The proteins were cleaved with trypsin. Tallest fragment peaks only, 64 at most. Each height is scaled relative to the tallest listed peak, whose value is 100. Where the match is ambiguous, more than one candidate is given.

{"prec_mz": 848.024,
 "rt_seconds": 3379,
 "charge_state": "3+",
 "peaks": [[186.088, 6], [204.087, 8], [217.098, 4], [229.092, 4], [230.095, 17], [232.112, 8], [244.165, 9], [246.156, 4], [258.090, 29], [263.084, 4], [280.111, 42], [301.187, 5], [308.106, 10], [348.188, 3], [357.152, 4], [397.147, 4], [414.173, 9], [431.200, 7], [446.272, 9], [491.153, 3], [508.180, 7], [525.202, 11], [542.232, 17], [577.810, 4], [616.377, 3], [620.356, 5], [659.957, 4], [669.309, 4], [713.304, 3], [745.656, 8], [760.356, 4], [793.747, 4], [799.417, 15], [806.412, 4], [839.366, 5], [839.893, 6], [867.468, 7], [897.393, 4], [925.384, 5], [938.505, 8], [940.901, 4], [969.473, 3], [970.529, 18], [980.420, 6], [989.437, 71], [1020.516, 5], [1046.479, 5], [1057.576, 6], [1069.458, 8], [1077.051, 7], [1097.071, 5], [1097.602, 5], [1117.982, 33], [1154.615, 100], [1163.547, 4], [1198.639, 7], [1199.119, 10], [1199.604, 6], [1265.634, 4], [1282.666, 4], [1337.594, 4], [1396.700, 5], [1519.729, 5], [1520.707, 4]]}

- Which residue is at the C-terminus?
  That is lysine (K).

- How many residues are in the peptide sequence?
  Number of residues: 22.

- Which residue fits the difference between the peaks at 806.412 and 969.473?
  A gap of 163.061 fits tyrosine (Y), residue mass 163.063.

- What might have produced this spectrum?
  C[Carbamidomethyl]FPC[Carbamidomethyl]PSGGC[Carbamidomethyl]PQMGHYADRYPGK (99%)

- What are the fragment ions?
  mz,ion
301.187,y_3
620.356,y_5
806.412,y_7
969.473,y_8
1163.547,y_10
1519.729,y_13
760.356,y_13(2+)
897.393,y_16(2+)
940.901,y_17(2+)
989.437,y_18(2+)
1069.458,y_19(2+)
713.304,y_19(3+)
1117.982,y_20(2+)
745.656,y_20(3+)
308.106,b_2
980.420,y_18-18(2+)
280.111,a_2